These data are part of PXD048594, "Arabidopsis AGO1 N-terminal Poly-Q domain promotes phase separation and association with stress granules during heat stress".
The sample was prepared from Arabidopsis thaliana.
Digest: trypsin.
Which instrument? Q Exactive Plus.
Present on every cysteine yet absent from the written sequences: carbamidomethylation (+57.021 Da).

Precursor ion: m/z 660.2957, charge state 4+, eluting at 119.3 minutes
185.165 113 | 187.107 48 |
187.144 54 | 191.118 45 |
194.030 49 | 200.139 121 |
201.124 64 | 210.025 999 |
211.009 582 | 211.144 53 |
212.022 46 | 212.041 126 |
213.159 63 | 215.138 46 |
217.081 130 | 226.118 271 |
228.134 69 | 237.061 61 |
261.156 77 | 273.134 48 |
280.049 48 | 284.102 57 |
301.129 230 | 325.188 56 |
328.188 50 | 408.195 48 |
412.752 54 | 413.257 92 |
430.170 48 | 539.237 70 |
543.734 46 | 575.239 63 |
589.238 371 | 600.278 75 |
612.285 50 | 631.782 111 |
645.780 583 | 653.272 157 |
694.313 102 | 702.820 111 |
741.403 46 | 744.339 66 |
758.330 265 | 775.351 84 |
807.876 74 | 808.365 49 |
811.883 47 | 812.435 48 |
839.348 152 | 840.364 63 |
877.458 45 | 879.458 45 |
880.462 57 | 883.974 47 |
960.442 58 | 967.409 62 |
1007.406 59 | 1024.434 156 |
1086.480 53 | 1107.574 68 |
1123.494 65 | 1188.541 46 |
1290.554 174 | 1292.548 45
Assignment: YHESGREGTCLPQVGQWNMM[Oxidation]NK (75%); alternatively YHESGREGTCLPQVGQWNM[Oxidation]MNK (20%)
Localization is not certain.
Observed mass: 2637.154 Da
Assignments (top candidate):
  645.780 b_11++
  589.238 b_10++
  758.330 b_13++
  301.129 b_2+
  1290.554 b_11+
  653.272 y_5+
  1024.434 y_8+
  839.348 y_6+
  694.313 b_12++
  775.351 y_6-CH4SO+
  261.156 y_2+
  807.876 b_14++
  539.237 y_4+
  744.339 b_19+++
  1123.494 y_9+
  967.409 y_7+
  1007.406 y_8-NH3+
  325.188 int. PQV
  430.170 b_3+
  273.134 a_2+
  408.195 y_3+